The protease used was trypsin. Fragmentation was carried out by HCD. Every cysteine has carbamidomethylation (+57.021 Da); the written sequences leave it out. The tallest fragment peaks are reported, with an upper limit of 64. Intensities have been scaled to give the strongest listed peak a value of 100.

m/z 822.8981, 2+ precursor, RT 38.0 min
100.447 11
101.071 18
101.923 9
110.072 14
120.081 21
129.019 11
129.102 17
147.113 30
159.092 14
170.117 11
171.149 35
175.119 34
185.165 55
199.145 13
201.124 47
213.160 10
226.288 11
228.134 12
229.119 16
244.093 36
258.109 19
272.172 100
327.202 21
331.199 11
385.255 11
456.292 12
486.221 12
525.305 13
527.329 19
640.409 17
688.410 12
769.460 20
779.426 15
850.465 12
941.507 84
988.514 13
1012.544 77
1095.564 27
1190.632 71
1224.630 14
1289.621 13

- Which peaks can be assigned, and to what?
  y2 at 272.172; y9 at 941.507; y10 at 1012.544; a2 at 201.124; int AGD at 244.093; y1 at 175.119; y7 at 769.460; y5 at 527.329; int QE at 258.109; imm(Q) at 101.071; y6 at 640.409; b2 at 229.119; y12-CH4SO at 1224.630; b4 at 486.221; y4 at 456.292; y3 at 385.255

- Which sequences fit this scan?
  DLQEM(+15.99)AGDEIAALPR
Probability correct: 99%
Alternative assignments: none

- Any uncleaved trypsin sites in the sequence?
  There are none.

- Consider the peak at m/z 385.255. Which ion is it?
  For m/z 385.255, the assignment is y3: the last 3 residues (LPR), charge 1+.

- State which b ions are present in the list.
  b2 and b4.